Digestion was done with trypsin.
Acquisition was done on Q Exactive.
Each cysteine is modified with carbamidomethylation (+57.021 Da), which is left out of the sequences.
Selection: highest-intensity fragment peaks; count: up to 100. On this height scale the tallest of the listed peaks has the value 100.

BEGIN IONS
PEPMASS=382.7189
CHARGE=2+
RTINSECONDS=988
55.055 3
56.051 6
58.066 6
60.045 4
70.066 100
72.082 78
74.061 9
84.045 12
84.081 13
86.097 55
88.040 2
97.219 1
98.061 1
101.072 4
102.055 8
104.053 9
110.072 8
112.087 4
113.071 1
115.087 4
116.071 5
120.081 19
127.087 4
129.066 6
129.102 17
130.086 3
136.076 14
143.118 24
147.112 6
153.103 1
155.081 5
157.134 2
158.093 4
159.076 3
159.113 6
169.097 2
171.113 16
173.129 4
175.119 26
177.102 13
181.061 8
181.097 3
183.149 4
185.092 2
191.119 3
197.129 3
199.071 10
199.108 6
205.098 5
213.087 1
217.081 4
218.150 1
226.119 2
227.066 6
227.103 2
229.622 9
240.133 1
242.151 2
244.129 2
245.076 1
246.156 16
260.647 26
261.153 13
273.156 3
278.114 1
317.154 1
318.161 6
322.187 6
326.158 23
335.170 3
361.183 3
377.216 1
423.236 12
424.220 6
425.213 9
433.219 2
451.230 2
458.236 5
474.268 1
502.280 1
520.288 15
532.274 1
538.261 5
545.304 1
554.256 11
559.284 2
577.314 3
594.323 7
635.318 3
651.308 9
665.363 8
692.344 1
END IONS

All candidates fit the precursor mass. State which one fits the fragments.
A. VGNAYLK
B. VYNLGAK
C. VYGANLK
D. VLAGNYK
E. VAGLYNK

Choose E, VAGLYNK. Series b and y, matched ions: 2 for A, 3 for B, 2 for C, 3 for D and 6 for E.

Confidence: very high
Annotation: V immonium = 72.08; L/I immonium = 86.10; a(2) = 143.12; y(1)-H2O = 129.10; b(2) = 171.11; Y immonium = 136.08; K-NH3 immonium = 84.08; y(2) = 261.15; y(6) = 665.36; y(5) = 594.32; y(1) = 147.11; y(3) = 424.22; y(1)-NH3 = 130.09; y(2)-NH3 = 244.13; int AGL = 242.15; b(2)-H2O = 153.10
Probable co-eluting peptide: AGPSFER (2+, m/z 382.19): b(2) = 129.07; y(1) = 175.12; b(3) = 226.12; y(3) = 451.23; y(4) = 538.26; y(5) = 635.32